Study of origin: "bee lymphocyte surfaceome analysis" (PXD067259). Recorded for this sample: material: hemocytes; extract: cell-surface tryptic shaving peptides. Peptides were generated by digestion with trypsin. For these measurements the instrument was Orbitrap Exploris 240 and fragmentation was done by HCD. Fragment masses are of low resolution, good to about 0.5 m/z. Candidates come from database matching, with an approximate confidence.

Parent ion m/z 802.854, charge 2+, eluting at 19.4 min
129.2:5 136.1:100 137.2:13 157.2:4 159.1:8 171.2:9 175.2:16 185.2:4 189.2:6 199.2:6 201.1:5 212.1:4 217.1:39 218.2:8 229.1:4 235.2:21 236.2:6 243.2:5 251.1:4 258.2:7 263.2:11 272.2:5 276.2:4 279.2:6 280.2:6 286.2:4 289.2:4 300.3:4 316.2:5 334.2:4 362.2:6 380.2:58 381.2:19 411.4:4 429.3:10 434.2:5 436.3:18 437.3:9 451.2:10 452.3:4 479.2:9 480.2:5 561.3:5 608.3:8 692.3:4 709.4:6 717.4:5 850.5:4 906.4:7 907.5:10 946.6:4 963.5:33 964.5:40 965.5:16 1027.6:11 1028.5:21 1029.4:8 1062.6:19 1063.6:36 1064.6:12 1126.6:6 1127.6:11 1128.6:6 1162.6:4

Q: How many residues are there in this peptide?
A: It contains 15 residues.

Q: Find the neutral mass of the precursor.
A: Multiplying (m/z − 1.00728) by 2 gives a neutral mass of 1603.693 Da.

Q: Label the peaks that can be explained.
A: 136.1 immonium Y, 157.2 y1-H2O, 175.2 y1, 189.2 a2, 199.2 b2-H2O, 217.1 b2, 272.2 y2-NH3, 289.2 y2, 362.2 b3-H2O, 380.2 b3, 381.2 b3 13C, 436.3 y3, 479.2 b4, 608.3 y5, 709.4 y6, 1027.6 y10, 1126.6 y11

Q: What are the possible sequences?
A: TDYVVGGGM(ox)TGDFNR
Confidence: near certain